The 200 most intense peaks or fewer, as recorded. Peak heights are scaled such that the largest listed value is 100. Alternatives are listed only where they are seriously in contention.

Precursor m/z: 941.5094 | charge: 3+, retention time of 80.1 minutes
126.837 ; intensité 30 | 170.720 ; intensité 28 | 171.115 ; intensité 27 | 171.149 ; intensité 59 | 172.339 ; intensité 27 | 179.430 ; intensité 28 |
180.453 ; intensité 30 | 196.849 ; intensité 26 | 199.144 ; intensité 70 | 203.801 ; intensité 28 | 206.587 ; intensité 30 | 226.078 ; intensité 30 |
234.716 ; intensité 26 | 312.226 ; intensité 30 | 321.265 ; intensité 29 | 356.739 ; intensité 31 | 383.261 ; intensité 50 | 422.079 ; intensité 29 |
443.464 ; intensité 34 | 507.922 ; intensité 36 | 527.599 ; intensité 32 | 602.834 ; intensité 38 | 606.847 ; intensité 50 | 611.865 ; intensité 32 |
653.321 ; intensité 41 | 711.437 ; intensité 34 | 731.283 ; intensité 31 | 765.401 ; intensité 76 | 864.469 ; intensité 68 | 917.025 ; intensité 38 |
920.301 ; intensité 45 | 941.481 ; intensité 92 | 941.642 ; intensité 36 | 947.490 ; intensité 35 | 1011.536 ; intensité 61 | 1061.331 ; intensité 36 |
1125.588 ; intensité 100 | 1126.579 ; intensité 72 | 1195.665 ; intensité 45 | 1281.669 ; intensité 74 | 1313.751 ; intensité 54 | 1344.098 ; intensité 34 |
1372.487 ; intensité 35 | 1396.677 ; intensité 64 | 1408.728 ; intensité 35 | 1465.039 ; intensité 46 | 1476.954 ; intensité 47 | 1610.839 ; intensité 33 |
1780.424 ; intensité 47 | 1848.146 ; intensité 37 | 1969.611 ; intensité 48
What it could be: {"VVLATNIAETSITIDGVNFVIDSGFVK": 0.90}
Modifications: none
Theoretical neutral mass: 2821.5113 Da
Mass error: -1.8 ppm
Backbone bonds with an ion: 12 of 26
Protein match: Pre-mRNA-splicing factor ATP-dependent RNA helicase-like protein cdc28 (cdc28, Q10752)
Residues: 689-715
Order taken from the database: T5-I7, A8-I12, G16-V17, I21-K27
Interpreted peaks: 1125.588 (y10), 765.401 (y7), 1281.669 (y12), 199.144 (b2), 864.469 (y8), 1396.677 (y13), 1011.536 (y9), 171.149 (a2), 1313.751 (b13), 383.261 (b4), 1195.665 (b12-NH3), 947.490 (y18-H2O²⁺), 711.437 (b7), 1610.839 (y15), 312.226 (b3)

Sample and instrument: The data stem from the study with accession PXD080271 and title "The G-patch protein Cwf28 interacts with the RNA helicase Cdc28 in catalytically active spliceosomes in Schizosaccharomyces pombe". The specimen is from Schizosaccharomyces pombe. Experimental condition: strain: h- cwf28-TAP::KanMX4; genotype: Cwf28 C-terminally TAP-tagged; material: tandem affinity purification eluate from cells; treatment: bait: Cwf28-TAP; medium: YE + 5S, 32 °C; extract: tandem affinity purification, tryptic digest. enzyme=trypsin. Measured on LTQ Orbitrap Elite (HCD).